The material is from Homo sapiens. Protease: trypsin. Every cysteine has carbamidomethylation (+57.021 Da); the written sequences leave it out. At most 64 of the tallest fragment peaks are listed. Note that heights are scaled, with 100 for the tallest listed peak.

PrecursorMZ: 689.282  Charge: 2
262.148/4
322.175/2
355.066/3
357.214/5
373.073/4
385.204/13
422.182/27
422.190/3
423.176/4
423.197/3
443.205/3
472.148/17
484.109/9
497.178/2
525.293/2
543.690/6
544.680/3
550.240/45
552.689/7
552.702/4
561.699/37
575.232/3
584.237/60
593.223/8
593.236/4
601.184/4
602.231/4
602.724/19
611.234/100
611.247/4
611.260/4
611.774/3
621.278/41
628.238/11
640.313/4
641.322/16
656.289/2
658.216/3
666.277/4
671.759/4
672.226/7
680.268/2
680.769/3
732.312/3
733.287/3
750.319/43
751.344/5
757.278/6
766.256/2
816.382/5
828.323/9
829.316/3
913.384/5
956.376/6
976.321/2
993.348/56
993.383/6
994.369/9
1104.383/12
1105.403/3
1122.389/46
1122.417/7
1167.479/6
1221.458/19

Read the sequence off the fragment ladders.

With a charge of 2+, the precursor at m/z 689.282 amounts to 1376.549 Da as a neutral molecule.

y ions read from the C-terminal end; the starting point is water plus a proton (19.018):
y2 262.148: +243.130 = a gap (could be D + K, or R + S, in either order)
y3 422.182: +160.034 = C(+57.02)
y4 550.240: +128.058 = Q
y5 621.278: +71.038 = A
y6 750.319: +129.041 = E
y7 993.348: +243.029 = Y(+79.97)
y8 1122.389: +129.041 = E
y9 1221.458: +99.069 = V
What remains between the final y ion and the whole peptide (MH+)? 156.10 = a gap (could be R, or G + V, in either order)

b ladder, read from the N-terminal end, beginning with a proton (1.007):
b(n) 385.204: +384.197 = a stretch of undetermined residues
b(n) 628.238: +243.034 = Y(+79.97)
b(n) 757.278: +129.040 = E
b(n) 828.323: +71.045 = A
b(n) 956.376: +128.053 = Q
Subtracting water and the last b ion from MH+: 403.17 = a stretch of undetermined residues

What the steps support is (156.10 Da)VEY(+79.97)EAQC(243.130 Da); they leave the rest open.

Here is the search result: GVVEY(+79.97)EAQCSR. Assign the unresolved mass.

The gap of 156.10 is GV, calculated 156.090.
The gap of 243.130 is SR, calculated 243.133.
Its calculated mass is 1376.543 Da, and the precursor gives 1376.549.

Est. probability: 0.99
Annotated peaks:
* 611.234 = y9²⁺
* 993.348 = y7
* 1122.389 = y8
* 550.240 = y4
* 750.319 = y6
* 621.278 = y5
* 561.699 = y8²⁺
* 422.182 = y3
* 1221.458 = y9
* 602.724 = y9-NH3²⁺
* 472.148 = internal VEY(+79.97)
* 385.204 = b4
* 1104.383 = y8-H2O
* 628.238 = b5
* 828.323 = b7
* 552.689 = y8-H2O²⁺
* 956.376 = b8
* 757.278 = b6
* 357.214 = a4
* 602.231 = y9-H2O²⁺
* 262.148 = y2
* 733.287 = y6-NH3
* 732.312 = y6-H2O
* 680.769 = precursor-NH3²⁺
* 976.321 = y7-NH3
* 680.268 = precursor-H2O²⁺
* 497.178 = y7²⁺